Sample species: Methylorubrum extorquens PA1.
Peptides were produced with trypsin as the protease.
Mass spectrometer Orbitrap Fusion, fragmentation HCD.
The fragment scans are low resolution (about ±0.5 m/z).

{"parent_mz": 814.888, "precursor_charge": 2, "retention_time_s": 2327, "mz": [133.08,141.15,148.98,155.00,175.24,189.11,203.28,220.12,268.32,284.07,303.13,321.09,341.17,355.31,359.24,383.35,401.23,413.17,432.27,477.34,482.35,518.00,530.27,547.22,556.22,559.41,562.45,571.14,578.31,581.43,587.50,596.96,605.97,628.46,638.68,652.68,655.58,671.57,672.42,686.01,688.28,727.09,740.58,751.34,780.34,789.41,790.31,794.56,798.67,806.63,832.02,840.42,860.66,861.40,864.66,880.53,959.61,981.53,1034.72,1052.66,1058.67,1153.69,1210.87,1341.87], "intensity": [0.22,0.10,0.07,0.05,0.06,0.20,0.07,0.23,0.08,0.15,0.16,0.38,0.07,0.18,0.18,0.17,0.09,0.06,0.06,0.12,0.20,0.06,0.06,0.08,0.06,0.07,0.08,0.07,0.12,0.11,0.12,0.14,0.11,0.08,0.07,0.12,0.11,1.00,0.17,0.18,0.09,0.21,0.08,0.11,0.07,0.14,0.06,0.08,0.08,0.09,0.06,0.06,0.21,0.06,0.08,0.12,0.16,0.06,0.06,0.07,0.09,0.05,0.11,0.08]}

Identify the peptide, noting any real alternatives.
ASEPADVVAHAEYGGR - 99%

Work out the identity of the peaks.
141.15 b2-H2O, 175.24 y1, 530.27 y10++, 581.43 y5, 587.50 y11++, 652.68 y6 or b7-H2O, 671.57 y13++, 789.41 y7, 790.31 y7 isotope, 840.42 b9, 860.66 y8, 959.61 y9, 1058.67 y10, 1341.87 y13

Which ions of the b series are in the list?
b9.